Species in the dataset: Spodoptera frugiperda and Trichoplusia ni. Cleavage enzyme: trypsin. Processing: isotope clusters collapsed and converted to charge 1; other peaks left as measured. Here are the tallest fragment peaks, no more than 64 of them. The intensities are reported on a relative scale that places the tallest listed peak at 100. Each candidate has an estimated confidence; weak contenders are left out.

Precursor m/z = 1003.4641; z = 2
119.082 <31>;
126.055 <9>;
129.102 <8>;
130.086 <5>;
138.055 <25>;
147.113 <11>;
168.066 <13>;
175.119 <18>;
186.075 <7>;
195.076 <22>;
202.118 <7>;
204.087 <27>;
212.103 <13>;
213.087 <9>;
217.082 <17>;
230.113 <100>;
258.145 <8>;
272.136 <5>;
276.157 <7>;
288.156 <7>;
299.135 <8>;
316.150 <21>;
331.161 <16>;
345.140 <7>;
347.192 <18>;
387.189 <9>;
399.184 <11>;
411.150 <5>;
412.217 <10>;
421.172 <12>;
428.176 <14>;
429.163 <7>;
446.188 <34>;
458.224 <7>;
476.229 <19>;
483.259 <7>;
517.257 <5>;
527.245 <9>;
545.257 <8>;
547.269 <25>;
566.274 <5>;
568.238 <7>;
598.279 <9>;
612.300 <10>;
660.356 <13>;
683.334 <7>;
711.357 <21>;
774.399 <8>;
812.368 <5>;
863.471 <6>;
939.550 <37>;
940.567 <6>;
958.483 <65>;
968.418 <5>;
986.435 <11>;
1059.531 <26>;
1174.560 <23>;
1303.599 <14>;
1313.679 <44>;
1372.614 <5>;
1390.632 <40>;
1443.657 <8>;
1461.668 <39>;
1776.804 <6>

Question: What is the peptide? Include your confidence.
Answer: TQTDVASEDTPSNLAEAEK - 99%

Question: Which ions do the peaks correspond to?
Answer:
  129.102 y1-H2O
  130.086 y1-NH3
  147.113 y1
  202.118 a2
  212.103 b2-H2O
  213.087 b2-NH3
  217.082 TD internal
  230.113 b2
  258.145 y2-H2O
  276.157 y2
  299.135 PSN internal
  316.150 TDV internal
  331.161 b3
  345.140 QTD internal
  347.192 y3
  387.189 TDVA internal
  412.217 PSNL internal
  428.176 b4-H2O
  429.163 b4-NH3
  446.188 b4
  458.224 y4-H2O
  483.259 PSNLA internal
  527.245 b5-H2O
  545.257 b5
  547.269 y5
  598.279 b6-H2O
  612.300 PSNLAE internal
  660.356 y6
  774.399 y7
  958.483 y9
  1059.531 y10
  1174.560 y11
  1303.599 y12
  1372.614 y13-H2O
  1390.632 y13
  1443.657 y14-H2O
  1461.668 y14
  1776.804 y17

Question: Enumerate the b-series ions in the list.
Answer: b2, b3, b4 and b5.

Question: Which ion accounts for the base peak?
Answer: Assignment for m/z 230.113: b2, i.e. the first 2 residues (TQ), charge 1+.

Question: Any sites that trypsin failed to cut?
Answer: None present.

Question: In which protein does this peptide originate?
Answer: Spectrin beta chain, non-erythrocytic 2 (LOC118267743, A0A9R0DMT1, Spodoptera frugiperda), residues 1078 to 1096 (not unique: other genes encoding it, 1).